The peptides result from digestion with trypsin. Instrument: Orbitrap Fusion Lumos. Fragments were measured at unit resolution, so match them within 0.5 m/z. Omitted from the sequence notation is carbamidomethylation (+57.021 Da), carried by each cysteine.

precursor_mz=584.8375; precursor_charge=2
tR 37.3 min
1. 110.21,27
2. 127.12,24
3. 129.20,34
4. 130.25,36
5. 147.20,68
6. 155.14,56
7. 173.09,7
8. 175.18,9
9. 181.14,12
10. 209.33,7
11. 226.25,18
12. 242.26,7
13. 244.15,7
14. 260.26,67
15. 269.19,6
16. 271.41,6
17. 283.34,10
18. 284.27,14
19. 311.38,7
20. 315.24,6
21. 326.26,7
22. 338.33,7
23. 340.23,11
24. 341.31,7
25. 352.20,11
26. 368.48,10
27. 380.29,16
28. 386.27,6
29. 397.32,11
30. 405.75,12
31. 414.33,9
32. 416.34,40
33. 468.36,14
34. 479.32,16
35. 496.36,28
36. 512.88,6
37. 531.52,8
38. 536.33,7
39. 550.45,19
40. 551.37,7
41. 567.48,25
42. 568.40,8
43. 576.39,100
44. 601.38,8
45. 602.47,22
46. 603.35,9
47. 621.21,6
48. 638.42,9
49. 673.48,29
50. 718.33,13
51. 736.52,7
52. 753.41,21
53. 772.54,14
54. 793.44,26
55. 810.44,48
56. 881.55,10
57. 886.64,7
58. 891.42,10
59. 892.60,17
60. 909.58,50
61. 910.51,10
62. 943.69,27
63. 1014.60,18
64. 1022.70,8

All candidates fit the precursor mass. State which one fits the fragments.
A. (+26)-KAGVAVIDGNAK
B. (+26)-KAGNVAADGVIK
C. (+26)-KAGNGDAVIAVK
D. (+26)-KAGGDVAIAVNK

Answer: B
Count the b and y ions that match: 8 for A, 24 for B, 11 for C and 9 for D.

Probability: 0.90
Peak annotations: 127.12 is a1, 129.20 is y1-H2O, 147.20 is y1, 155.14 is b1, 209.33 is b2-NH3, 226.25 is b2, 242.26 is y2-H2O, 260.26 is y2, 283.34 is b3, 284.27 is b6²⁺, 380.29 is b4-NH3, 397.32 is b4, 405.75 is b9²⁺, 416.34 is y4, 468.36 is a5, 479.32 is b5-NH3, 496.36 is b5, 531.52 is y5, 550.45 is b6-NH3, 551.37 is b6-NH3 iso1, 567.48 is b6, 568.40 is b6 iso1, 602.47 is y6, 603.35 is y6 iso1, 638.42 is b7, 673.48 is y7, 736.52 is b8-NH3, 753.41 is b8, 772.54 is y8, 793.44 is b9-NH3, 810.44 is b9, 881.55 is a10, 886.64 is y9, 892.60 is b10-NH3, 909.58 is b10, 910.51 is b10 iso1, 943.69 is y10, 1014.60 is y11, 1022.70 is b11